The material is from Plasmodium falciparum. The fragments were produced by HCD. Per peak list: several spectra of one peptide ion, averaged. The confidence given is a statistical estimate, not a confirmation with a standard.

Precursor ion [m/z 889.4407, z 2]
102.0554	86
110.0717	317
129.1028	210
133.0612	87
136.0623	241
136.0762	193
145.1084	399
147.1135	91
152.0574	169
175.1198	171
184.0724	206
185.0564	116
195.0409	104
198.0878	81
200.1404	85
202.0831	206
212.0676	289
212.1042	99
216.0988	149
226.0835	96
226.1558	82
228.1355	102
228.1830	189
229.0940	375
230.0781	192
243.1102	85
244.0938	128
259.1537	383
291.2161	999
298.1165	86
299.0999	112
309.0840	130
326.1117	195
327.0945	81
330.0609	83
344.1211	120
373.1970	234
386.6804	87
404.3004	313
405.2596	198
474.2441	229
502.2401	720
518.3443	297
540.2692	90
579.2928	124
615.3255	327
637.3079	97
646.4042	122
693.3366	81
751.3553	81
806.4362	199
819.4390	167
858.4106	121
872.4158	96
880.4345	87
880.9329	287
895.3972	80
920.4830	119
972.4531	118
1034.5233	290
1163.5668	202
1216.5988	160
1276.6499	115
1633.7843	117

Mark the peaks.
{"291.2161": "y1", "502.2401": "b3", "145.1084": "intact tag", "259.1537": "b1", "229.0940": "NN internal", "615.3255": "b4", "404.3004": "y2", "518.3443": "y3", "1034.5233": "y7", "880.9329": "parent-NH3++", "373.1970": "b2", "474.2441": "a3", "1163.5668": "y8", "806.4362": "y5", "216.0988": "NE-CO internal", "244.0938": "NE internal", "646.4042": "y4", "858.4106": "b6", "920.4830": "y6", "972.4531": "b7", "1276.6499": "y9", "228.1355": "NL internal", "226.0835": "NE-H2O internal", "880.4345": "parent-H2O++", "102.0554": "imm E", "243.1102": "QN internal", "200.1404": "NL-CO internal"}

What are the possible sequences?
[iTRAQ4plex]-NNELENNC[Carbamidomethyl]QNLK[iTRAQ4plex]
Conf.: very strong

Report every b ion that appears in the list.
b1, b2, b3, b4, b6 and b7.